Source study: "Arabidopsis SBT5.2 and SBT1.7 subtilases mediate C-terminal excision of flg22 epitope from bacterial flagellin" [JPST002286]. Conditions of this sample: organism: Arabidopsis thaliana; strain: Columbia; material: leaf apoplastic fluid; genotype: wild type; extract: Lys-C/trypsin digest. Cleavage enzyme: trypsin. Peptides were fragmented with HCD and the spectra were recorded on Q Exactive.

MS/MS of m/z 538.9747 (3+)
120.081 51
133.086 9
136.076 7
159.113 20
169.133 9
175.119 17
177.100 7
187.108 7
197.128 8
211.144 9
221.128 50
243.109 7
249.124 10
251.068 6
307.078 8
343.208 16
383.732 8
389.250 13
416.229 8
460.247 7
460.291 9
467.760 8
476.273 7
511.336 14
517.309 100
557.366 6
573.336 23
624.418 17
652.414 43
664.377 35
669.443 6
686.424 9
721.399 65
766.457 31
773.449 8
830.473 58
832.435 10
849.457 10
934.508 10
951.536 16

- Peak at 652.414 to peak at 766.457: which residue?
  That is a gap of 114.043, so it matches asparagine (N) (residue mass 114.043).

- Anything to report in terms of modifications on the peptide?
  No.

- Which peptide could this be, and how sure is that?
  SVRPVLNQGFGATIR
Estimated probability: 0.99

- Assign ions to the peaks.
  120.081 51 imm F
133.086 9 none
136.076 7 none
159.113 20 a2+
169.133 9 internal PV-CO
175.119 17 y1+
177.100 7 none
187.108 7 b2+
197.128 8 internal PV
211.144 9 none
221.128 50 none
243.109 7 internal NQ
249.124 10 none
251.068 6 none
307.078 8 none
343.208 16 b3+
383.732 8 b7++
389.250 13 y3+
416.229 8 y8-H2O++
460.247 7 none
460.291 9 y4+
467.760 8 b9-NH3++
476.273 7 b9++
511.336 14 none
517.309 100 y5+
557.366 6 none
573.336 23 none
624.418 17 a6+
652.414 43 b6+
664.377 35 y6+
669.443 6 none
686.424 9 none
721.399 65 y7+
766.457 31 b7+
773.449 8 none
830.473 58 none
832.435 10 y8-NH3+
849.457 10 y8+
934.508 10 b9-NH3+
951.536 16 b9+
Apparently also in the isolation window: TFGSIITSPR, charge 2, m/z 539.80; its peaks: b2+ = 249.12; y5+ = 573.34; y6+ = 686.42; y7+ = 773.45; y8+ = 830.47